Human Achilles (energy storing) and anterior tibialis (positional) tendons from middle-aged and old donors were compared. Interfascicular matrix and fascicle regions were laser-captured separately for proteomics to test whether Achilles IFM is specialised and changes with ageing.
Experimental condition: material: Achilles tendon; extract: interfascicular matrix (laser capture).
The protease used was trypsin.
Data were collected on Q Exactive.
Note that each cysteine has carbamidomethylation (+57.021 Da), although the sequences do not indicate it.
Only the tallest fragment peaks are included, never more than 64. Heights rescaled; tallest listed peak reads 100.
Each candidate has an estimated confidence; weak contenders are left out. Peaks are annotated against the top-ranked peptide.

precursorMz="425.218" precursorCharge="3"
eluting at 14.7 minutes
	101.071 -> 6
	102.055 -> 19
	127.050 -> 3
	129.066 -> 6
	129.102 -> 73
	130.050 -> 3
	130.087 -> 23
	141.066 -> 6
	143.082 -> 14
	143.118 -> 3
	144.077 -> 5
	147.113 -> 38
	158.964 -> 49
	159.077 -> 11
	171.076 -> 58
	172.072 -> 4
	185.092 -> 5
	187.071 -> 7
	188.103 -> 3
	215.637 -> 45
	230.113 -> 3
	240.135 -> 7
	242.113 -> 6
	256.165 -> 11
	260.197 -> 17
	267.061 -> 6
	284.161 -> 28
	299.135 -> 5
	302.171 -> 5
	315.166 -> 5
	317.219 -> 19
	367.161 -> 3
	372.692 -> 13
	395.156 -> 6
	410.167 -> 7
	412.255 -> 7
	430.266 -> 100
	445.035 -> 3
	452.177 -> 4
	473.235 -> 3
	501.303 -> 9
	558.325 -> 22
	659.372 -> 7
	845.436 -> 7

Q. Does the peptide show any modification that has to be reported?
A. Yes, this peptide carries oxidation on P10.

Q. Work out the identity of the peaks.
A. y1 +K at 147.113 | y2 +L at 260.197 | y3 +G at 317.219 | y4 +P[Oxidation] at 430.266 | y4(2+) at 215.637 | y5 +A at 501.303 | y6 +G at 558.325 | y7 +T at 659.372 | y9 +GE at 845.436 | b2 +NG at 172.072 | y1-18 at 129.102 | y1-17 at 130.087 | y4-18 at 412.255 | b6-18(2+) at 299.135 | a2 at 144.077 | internal GA-28 at 101.071 | internal GA at 129.066 | internal TG-18 at 141.066 | internal P[Oxidation]G-28 at 143.082 | internal TG at 159.077 | internal P[Oxidation]G at 171.076 | internal AP[Oxidation] at 185.092 | internal GE at 187.071 | internal TGA at 230.113 | internal GAP[Oxidation] at 242.113 | internal P[Oxidation]GL at 284.161 | internal GEK at 315.166 | E immonium at 102.055

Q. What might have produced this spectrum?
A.
* NGEKGETGAP[Oxidation]GLK (prob. 0.90)

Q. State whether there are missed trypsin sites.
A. 1, C-terminal to K4.

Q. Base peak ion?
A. m/z 430.266, ion y4, the last 4 residues (PGLK), charge 1+.